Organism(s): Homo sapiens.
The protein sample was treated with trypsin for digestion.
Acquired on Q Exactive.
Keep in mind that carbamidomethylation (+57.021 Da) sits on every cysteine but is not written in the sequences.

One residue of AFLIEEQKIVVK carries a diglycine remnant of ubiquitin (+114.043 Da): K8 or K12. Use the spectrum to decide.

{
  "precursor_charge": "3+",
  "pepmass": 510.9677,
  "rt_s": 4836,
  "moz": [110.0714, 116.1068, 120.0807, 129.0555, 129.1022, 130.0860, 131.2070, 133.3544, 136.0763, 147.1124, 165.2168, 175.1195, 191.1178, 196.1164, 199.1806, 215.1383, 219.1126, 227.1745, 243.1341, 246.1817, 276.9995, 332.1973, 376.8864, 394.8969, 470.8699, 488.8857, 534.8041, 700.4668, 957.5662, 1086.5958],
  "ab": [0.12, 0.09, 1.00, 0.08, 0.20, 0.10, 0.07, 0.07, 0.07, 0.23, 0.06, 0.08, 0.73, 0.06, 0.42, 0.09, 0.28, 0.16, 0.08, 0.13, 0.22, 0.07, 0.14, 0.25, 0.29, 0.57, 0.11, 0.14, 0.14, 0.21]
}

Result: site K8, AFLIEEQK(+114.04)IVVK. The observation of y1 at 147.1124 and y2 at 246.1817 is consistent with K8 and inconsistent with K12.

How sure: very high
Interpreted peaks:
- 120.0807: F immonium
- 129.1022: y1-18
- 130.0860: y1-17
- 147.1124: y1
- 191.1178: a2
- 199.1806: int(LI-28)
- 215.1383: int(IE-28)
- 219.1126: b2
- 227.1745: int(LI)
- 243.1341: int(IE)
- 246.1817: y2
- 332.1973: b3
- 534.8041: y8-18^2+
- 700.4668: y5
- 957.5662: y7
- 1086.5958: y8